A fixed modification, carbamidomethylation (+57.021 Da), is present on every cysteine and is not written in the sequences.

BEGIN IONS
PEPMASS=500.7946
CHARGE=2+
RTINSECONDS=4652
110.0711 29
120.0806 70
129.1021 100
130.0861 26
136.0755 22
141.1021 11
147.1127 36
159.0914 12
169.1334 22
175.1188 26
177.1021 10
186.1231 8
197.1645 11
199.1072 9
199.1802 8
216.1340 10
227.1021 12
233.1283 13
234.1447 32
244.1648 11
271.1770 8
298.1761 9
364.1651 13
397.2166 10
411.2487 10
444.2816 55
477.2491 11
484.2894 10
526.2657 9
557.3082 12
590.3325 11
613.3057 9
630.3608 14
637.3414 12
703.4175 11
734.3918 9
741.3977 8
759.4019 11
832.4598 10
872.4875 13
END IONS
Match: KLEWPLSK (very strong, 99%)
Elemental formula: C48H77N11O12
Error: -0.7 ppm
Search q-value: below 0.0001
Taxon: Mus musculus
Ion assignments: y1 147.11 | y2 234.14 | y4 444.28 | y5 630.36 | y6 759.40 | y7 872.49 | b4 557.31 | y1-H2O 129.10 | y1-NH3 130.09 | y2-H2O 216.13 | y6-H2O 741.40 | int(PLS) 298.18 | int(LEWP) 526.27 | imm. W 159.09

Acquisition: The sample originates from Mus musculus. Digestion of the proteins employed trypsin. Measured on Orbitrap Exploris 480 (HCD).